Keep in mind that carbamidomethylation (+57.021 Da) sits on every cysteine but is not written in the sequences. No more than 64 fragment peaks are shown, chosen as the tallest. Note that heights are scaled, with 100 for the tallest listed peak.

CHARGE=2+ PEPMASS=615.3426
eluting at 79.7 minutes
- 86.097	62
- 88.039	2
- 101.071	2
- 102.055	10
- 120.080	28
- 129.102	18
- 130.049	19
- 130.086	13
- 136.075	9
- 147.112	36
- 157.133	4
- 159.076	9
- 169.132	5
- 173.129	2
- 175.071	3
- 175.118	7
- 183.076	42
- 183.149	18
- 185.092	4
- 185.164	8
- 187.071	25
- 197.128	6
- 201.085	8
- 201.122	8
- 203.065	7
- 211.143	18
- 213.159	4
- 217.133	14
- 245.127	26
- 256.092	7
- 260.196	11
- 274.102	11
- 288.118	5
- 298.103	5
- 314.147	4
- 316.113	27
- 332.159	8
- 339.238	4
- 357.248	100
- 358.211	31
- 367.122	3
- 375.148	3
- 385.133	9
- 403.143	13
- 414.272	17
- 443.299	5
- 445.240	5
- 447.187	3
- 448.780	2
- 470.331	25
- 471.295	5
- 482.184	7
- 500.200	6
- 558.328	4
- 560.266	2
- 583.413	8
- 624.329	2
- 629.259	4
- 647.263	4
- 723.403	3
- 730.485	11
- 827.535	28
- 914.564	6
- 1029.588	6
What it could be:
#1 [+42.0106]-SADSPFLLPLK: confident
PTMs: acetylation on the N-terminus | Intensity explained: 91% | Cleavages seen: 10 of 10 | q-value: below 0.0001 | Protein's organism: Phaeodactylum tricornutum
Peaks accounted for: y1 +K at 147.11, y2 +L at 260.20, y3 +P at 357.25, y4 +L at 470.33, y5 +L at 583.41, y6 +F at 730.49, y7 +P at 827.54, y7++ at 414.27, y8 +S at 914.56, y9 +D at 1029.59, b1 +[+42.0106]-S at 130.05, b2 +A at 201.09, b3 +D at 316.11, b4 +S at 403.14, b5 +P at 500.20, b6 +F at 647.26, y1-H2O at 129.10, y1-NH3 at 130.09, y3-H2O at 339.24, y8-H2O++ at 448.78, b2-H2O at 183.08, b3-H2O at 298.10, b4-H2O at 385.13, b5-H2O at 482.18, b6-H2O at 629.26, a1 at 102.06, a3 at 288.12, a4 at 375.15, int. AD-CO at 159.08, int. DS-CO at 175.07, int. LP-CO at 183.15, int. SP at 185.09, int. AD at 187.07, int. DS at 203.07, int. LP at 211.14, int. PF-CO at 217.13, int. PF at 245.13, int. ADS-H2O at 256.09, int. ADS at 274.10, int. SPF-H2O at 314.15, int. SPF at 332.16, int. PFL at 358.21, int. SPFL at 445.24, int. DSPF at 447.19, int. PFLL at 471.30, immonium L/I at 86.10, immonium D at 88.04, immonium F at 120.08

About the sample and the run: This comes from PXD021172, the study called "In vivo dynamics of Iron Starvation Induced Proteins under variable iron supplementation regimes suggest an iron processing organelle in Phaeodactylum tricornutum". Material from Phaeodactylum tricornutum was analysed. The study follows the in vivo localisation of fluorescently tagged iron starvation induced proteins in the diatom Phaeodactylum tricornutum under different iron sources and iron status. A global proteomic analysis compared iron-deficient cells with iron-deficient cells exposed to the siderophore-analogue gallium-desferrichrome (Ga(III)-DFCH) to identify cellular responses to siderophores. Experimental condition: material: cells. Proteins were subjected to digestion with trypsin. What were the spectra measured on? Q Exactive Plus.